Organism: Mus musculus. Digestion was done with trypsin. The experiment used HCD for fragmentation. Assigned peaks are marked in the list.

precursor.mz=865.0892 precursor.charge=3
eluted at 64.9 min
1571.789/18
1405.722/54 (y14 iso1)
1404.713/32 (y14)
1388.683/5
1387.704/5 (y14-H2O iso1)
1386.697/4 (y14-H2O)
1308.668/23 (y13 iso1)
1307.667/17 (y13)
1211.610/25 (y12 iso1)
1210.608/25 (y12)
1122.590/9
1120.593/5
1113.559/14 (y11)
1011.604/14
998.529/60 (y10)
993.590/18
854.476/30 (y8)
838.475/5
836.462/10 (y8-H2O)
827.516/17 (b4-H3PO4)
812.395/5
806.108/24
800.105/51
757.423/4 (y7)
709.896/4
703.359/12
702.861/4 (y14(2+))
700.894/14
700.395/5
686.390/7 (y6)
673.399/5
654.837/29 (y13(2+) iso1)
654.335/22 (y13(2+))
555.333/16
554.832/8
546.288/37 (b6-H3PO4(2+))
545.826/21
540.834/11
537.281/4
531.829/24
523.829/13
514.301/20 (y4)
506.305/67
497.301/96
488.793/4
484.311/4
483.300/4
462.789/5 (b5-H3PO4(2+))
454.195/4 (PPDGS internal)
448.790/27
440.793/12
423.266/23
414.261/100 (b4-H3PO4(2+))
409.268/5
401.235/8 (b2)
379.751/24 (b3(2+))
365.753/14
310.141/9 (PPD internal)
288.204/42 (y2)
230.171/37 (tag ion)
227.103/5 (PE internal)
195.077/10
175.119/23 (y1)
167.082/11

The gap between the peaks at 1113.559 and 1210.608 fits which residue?
That is a gap of 97.049, so it matches proline (P) (residue mass 97.053).

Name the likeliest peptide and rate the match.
{"[+229.1629]-GNK[+229.1629]S[+79.9663]PS[+79.9663]PPPDGSPAATPEIR": "99%"}

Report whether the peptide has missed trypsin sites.
The chain stayed uncut after K3, which makes 1.

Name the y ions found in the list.
y1, y2, y4, y6, y7, y8, y10, y11, y12, y13 and y14.